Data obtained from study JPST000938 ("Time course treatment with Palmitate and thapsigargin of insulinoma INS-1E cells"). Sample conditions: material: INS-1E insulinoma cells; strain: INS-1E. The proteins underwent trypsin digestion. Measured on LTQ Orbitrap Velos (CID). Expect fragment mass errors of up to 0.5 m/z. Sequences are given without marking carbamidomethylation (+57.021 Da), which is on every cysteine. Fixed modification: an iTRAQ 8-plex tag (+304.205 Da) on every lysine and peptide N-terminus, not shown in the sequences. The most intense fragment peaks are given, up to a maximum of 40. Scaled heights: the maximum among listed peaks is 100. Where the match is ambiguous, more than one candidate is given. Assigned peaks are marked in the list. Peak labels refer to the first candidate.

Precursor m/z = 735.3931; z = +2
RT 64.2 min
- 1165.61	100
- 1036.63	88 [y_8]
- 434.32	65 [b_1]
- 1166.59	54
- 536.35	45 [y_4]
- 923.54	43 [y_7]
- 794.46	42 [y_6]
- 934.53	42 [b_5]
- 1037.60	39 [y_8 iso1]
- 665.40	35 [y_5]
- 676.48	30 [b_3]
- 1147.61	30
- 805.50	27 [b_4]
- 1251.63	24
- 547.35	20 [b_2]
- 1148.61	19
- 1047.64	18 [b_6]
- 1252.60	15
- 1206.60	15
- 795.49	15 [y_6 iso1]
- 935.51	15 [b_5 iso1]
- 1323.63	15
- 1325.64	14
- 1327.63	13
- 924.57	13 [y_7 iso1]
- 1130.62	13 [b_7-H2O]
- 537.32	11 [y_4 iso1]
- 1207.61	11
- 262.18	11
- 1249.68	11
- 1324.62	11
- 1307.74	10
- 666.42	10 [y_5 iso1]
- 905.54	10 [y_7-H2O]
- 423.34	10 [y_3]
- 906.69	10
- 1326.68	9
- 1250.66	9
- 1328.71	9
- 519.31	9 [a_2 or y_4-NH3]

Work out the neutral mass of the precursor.
1468.772 Da, where the mass equals 2 times (m/z − 1.00728).

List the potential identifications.
1. ELEEEITFR, 99%

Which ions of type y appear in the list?
y3, y4, y5, y6, y7 and y8.

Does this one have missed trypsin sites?
None present.

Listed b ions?
b1, b2, b3, b4, b5 and b6.